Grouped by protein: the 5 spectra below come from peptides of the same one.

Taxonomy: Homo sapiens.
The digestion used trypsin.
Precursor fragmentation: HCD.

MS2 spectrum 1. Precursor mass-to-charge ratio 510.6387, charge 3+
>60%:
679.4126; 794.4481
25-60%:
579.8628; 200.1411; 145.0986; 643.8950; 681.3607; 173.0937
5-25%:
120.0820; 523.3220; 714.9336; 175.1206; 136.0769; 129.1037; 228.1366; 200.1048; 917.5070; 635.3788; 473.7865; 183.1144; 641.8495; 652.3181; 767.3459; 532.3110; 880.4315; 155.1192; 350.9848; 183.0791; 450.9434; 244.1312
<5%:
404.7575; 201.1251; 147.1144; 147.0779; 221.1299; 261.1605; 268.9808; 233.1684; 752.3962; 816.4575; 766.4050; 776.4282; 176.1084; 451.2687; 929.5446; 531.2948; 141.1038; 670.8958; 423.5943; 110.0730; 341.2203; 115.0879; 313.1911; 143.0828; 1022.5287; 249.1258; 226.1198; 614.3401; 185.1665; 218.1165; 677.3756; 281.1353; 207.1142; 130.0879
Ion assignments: 115.0879 = int(AA-CO) | 120.0820 = F immonium | 143.0828 = int(AA) | 145.0986 = a2 | 173.0937 = b2 | 175.1206 = y1 | 200.1048 = int(AQ) | 200.1411 = int(NI-CO) | 226.1198 = b3-H2O | 228.1366 = int(NI) | 244.1312 = b3 | 313.1911 = int(AQI) | 341.2203 = int(QIV) | 473.7865 = y7++ | 523.3220 = y8++ | 579.8628 = y9++ | 635.3788 = y10-NH3++ | 643.8950 = y10++ | 670.8958 = y11-NH3++ | 677.3756 = y5 | 679.4126 = y11++ | 714.9336 = y12++ | 816.4575 = y6-NH3 | 929.5446 = y7-NH3
Peptide call: TAAQIVLRFNIQR, 99%

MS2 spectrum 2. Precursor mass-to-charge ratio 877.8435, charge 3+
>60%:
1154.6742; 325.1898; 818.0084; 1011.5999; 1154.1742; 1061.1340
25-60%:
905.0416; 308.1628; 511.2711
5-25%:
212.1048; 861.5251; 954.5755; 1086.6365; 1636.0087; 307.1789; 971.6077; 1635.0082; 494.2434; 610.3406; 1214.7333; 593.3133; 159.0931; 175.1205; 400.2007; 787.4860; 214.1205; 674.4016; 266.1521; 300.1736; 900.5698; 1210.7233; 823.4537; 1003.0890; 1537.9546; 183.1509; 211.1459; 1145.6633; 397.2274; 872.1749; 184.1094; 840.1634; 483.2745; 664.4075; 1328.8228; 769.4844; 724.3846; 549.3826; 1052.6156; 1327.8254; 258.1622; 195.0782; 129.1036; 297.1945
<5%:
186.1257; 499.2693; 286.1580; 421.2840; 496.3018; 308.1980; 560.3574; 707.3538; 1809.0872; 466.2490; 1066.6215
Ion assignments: 159.0931 = W immonium | 175.1205 = y1 | 183.1509 = int(PI-CO) | 184.1094 = a2 | 186.1257 = int(GK) | 195.0782 = b2-NH3 | 211.1459 = int(PI) | 212.1048 = b2 | 214.1205 = int(VN) | 258.1622 = int(WV-CO) | 286.1580 = int(WV) | 297.1945 = a3 | 300.1736 = int(IW) | 307.1789 = b3-H2O | 308.1628 = b3-NH3 | 308.1980 = int(PPL) | 325.1898 = b3 | 397.2274 = int(PIW) | 400.2007 = int(WVN) | 421.2840 = int(PPLL) | 483.2745 = a4 | 494.2434 = b4-NH3 | 499.2693 = int(WVNV) | 511.2711 = b4 | 549.3826 = int(PPLLK) | 560.3574 = y5 | 593.3133 = b5-NH3 | 610.3406 = b5 | 664.4075 = y12++ | 674.4016 = y6 | 707.3538 = b6-NH3 | 724.3846 = b6 | 769.4844 = y14++ | 787.4860 = y7 | 818.0084 = y15++ | 823.4537 = b7 | 861.5251 = y16++ | 872.1749 = parent-NH3+++ | 900.5698 = y8 | 905.0416 = y17++ | 954.5755 = y18++ | 971.6077 = y9 | 1003.0890 = y19-NH3++ | 1011.5999 = y19++ | 1052.6156 = y20-NH3++ | 1061.1340 = y20++ | 1086.6365 = y10 | 1145.6633 = y21-NH3++ | 1154.1742 = y21++ | 1154.6742 = y21++ M+1 | 1210.7233 = y22++ | 1214.7333 = y11 | 1327.8254 = y12 | 1328.8228 = y12 M+1 | 1537.9546 = y14 | 1635.0082 = y15 | 1636.0087 = y15 M+1 | 1809.0872 = y17
Peptide call: NPIWVNVSSPPLLKDALLNSLGKR, 99%

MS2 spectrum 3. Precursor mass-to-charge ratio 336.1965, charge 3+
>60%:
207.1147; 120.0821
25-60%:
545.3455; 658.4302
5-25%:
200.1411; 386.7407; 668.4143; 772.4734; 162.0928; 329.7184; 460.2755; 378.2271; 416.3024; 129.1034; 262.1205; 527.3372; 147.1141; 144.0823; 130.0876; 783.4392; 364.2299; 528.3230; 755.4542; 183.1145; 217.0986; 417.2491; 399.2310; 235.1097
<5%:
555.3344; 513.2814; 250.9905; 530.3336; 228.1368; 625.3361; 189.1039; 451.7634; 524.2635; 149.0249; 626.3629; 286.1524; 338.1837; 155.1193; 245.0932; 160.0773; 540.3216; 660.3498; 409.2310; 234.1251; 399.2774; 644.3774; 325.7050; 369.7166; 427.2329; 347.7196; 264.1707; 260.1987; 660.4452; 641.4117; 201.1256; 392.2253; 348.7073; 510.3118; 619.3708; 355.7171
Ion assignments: 120.0821 = F immonium | 129.1034 = y1-H2O | 130.0876 = y1-NH3 | 147.1141 = y1 | 200.1411 = y3-NH3++ | 207.1147 = a2 | 217.0986 = b2-H2O | 228.1368 = int(NL) | 234.1251 = int(FN-CO) | 235.1097 = b2 | 260.1987 = y2 | 262.1205 = int(FN) | 264.1707 = y4-H2O++ | 286.1524 = int(ER) | 329.7184 = y5++ | 378.2271 = y6-NH3++ | 386.7407 = y6++ | 399.2774 = y3-NH3 | 416.3024 = y3 | 451.7634 = y7-NH3++ | 460.2755 = y7++ | 513.2814 = int(NLER) | 527.3372 = y4-H2O | 528.3230 = y4-NH3 | 545.3455 = y4 | 658.4302 = y5 | 755.4542 = y6-NH3 | 772.4734 = y6
Peptide call: SFNLERIK, 99%

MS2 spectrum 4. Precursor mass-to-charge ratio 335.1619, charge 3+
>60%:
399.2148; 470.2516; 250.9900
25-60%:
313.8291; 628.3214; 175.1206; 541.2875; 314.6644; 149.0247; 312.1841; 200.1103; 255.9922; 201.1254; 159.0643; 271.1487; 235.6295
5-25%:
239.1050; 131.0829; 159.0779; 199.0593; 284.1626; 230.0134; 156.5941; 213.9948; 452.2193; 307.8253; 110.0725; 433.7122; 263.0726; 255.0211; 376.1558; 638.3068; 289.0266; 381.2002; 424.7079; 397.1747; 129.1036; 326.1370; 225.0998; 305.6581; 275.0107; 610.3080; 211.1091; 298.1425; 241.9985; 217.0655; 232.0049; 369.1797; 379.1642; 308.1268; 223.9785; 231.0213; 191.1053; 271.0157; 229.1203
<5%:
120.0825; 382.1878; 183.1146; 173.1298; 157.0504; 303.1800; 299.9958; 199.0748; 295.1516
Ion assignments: 110.0725 = H immonium | 131.0829 = int(SA-CO) | 156.5941 = y2++ | 159.0779 = int(SA) | 173.1298 = int(LS-CO) | 175.1206 = y1 | 183.1146 = int(LS-H2O) | 191.1053 = y3-H2O++ | 199.0748 = b2-CH4SO | 200.1103 = y3++ | 201.1254 = int(LS) | 225.0998 = int(SH) | 229.1203 = int(DL) | 235.6295 = y4++ | 263.0726 = b2 | 271.1487 = y5++ | 295.1516 = y2-NH3 | 305.6581 = y6-H2O++ | 312.1841 = y2 | 313.8291 = parent-CH4SO+++ | 314.6644 = y6++ | 376.1558 = b3 | 381.2002 = y3-H2O | 382.1878 = y3-NH3 | 399.2148 = y3 | 470.2516 = y4 | 541.2875 = y5 | 610.3080 = y6-H2O | 628.3214 = y6
Peptide call: M(+15.99)DLSAASHR, 99%

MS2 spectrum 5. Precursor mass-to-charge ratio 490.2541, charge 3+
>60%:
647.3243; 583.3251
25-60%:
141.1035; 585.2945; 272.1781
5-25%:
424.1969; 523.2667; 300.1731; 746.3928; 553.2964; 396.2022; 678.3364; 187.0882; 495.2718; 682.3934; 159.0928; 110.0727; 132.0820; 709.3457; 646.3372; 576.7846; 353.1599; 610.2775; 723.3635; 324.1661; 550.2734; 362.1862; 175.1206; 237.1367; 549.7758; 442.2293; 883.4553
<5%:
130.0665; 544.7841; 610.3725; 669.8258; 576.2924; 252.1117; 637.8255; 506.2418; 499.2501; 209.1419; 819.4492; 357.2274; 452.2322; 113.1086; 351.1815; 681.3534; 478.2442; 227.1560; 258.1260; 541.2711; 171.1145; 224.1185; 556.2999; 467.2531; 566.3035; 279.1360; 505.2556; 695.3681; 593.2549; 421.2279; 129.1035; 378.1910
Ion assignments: 110.0727 = H immonium | 159.0928 = W immonium | 175.1206 = y1 | 209.1419 = int(HV-CO) | 224.1185 = int(NH-CO) | 237.1367 = int(HV) | 252.1117 = int(NH) | 258.1260 = int(WA) | 272.1781 = a2 | 300.1731 = b2 | 324.1661 = y5++ | 351.1815 = int(NHV) | 353.1599 = int(TNH) | 357.2274 = y3-CH4SO | 362.1862 = b6++ | 421.2279 = y3 | 424.1969 = int(ATNH) | 442.2293 = y7++ | 452.2322 = int(TNHV) | 467.2531 = y8-CH4SO++ | 499.2501 = y8++ | 549.7758 = y9++ | 550.2734 = y4 | 553.2964 = y10-CH4SO++ | 576.2924 = y10-H2O++ | 576.7846 = y10-NH3++ | 583.3251 = y5-CH4SO | 585.2945 = y10++ | 646.3372 = y11-CH4SO++ | 647.3243 = y5 | 669.8258 = y11-NH3++ | 678.3364 = y11++ | 682.3934 = y6-CH4SO | 695.3681 = a6 | 723.3635 = b6 | 746.3928 = y6 | 819.4492 = y7-CH4SO | 883.4553 = y7
Peptide call: LWATNHVPEM(+15.99)VR, 99%

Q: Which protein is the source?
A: Aldo-keto reductase family 1 member D1 (AKR1D1, P51857).

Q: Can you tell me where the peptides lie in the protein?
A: MDLSAASHR (1-9), LWATNHVPEMVR (88-99), NPIWVNVSSPPLLKDALLNSLGKR (227-250), TAAQIVLRFNIQR (254-266), SFNLERIK (274-281).

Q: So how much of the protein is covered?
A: They account for 66 of the protein's 326 residues (20%).